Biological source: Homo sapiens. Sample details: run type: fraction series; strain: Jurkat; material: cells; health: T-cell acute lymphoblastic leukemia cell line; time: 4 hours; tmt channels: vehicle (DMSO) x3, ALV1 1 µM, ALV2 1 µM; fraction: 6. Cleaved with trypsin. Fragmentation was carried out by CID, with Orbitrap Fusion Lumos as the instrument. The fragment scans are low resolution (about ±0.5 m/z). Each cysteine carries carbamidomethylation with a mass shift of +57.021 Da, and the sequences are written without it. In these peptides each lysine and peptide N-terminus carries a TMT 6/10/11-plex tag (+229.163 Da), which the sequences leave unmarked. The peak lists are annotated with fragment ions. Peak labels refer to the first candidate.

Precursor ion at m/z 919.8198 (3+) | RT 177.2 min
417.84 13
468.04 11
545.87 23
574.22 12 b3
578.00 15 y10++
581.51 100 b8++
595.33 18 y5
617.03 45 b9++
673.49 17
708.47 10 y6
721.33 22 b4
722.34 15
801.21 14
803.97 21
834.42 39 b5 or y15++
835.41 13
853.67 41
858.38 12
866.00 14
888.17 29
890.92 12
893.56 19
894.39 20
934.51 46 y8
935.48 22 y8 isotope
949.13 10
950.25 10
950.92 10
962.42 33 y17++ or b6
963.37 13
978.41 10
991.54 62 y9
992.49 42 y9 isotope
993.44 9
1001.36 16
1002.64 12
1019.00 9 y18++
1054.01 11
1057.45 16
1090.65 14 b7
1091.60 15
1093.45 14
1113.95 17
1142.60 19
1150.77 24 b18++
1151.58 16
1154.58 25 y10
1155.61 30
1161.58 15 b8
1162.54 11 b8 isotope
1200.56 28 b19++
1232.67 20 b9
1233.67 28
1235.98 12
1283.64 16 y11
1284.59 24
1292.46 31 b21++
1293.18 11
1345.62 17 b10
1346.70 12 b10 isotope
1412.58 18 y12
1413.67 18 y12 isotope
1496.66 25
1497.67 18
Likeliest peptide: NTEFLQQAALEEYGPELHVALR - firm, 99%
Modified residues: only the fixed ones | Elemental formula: C121[13C]4H194N31[15N]O38 | Calculated mass: 2756.4336 Da | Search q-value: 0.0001 | Order not fixed by the main ion series: N1-E3, L5-Q7, P15-E16, A20-L21